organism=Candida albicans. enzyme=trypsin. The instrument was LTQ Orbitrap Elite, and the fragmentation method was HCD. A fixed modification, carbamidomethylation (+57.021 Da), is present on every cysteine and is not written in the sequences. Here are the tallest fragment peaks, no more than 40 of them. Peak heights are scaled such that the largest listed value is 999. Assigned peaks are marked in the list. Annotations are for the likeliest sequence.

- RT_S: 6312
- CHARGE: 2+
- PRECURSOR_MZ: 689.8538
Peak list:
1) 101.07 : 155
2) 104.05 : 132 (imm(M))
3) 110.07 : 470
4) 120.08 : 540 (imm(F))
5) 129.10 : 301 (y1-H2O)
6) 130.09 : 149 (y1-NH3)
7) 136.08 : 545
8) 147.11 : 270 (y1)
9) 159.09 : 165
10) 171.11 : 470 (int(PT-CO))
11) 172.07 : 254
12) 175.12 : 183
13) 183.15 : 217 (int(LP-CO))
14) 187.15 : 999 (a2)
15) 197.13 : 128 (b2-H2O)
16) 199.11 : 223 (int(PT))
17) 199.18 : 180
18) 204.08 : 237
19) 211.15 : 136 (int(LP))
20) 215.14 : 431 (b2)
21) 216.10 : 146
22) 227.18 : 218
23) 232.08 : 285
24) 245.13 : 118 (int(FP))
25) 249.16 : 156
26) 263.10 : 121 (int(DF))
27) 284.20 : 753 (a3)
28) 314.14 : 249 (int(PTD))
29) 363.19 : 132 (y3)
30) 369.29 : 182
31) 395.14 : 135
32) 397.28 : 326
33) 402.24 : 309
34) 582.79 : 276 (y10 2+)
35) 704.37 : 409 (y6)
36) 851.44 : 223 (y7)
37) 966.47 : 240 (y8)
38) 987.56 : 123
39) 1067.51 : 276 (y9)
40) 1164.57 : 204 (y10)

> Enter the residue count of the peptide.
The peptide is 12 residues long.

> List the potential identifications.
TLPTDFPLMSEK, probability 0.99

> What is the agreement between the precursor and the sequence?
Against the calculated m/z of 689.8498, the error is +5.8 ppm.

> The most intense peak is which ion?
That peak, m/z 187.15, is a2: the first 2 residues (TL), charge 1+, minus CO.